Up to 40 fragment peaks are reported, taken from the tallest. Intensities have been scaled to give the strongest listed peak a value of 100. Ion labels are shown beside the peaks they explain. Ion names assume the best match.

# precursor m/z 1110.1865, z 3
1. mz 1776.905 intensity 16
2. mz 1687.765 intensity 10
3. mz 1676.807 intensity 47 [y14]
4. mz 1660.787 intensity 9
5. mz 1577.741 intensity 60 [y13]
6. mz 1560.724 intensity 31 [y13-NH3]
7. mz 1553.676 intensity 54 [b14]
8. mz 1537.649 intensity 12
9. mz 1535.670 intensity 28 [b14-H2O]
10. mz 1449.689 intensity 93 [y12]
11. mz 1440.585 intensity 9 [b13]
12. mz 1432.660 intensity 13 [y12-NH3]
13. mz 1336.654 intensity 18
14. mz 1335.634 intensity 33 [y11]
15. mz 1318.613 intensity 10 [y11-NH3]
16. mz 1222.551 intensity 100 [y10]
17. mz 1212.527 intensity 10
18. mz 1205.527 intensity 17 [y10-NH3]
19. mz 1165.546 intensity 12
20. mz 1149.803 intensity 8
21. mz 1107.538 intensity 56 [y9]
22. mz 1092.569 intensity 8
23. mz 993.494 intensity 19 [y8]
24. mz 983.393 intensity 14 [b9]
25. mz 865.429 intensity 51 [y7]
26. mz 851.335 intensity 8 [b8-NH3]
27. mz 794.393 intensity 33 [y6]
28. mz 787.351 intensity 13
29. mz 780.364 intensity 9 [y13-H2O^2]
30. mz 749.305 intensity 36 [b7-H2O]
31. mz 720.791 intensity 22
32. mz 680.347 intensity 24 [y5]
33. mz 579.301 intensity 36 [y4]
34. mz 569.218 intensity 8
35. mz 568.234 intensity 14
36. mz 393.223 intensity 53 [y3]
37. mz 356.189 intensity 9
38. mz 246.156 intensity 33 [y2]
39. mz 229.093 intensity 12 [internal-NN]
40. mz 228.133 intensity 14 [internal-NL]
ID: TTGENTYTDTQNNLVVQNLDNQANTWFAR
Chance of being right: 99%
Runners-up: none in contention
Elemental formula: C141H214N42O52
Mass error: -0.5 ppm
Share of listed intensity explained: 84%
Backbone bonds with an ion: 16 of 28
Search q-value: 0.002
Source protein: TonB-dependent receptor (Fjoh_4785, A5FAJ0)
Protein positions: 667-695
Observed mass: 3327.538 Da
Order not shown by the fragments: T1-D9, T10-N13, A28-R29

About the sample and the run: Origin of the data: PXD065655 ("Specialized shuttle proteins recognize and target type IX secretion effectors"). Sample source (organism): Flavobacterium johnsoniae. Sample details: strain: CJ1827 (streptomycin-resistant derivative of ATCC 17061); material: cell lysate; medium: Casitone Yeast Extract (CYE); extract: anti-GFP co-immunoprecipitation after DSSO cross-linking. Digest: trypsin. Spectrometer: Q Exactive Plus. Multiply charged fragments may be listed at their singly charged m/z, since the data were charge-deconvoluted.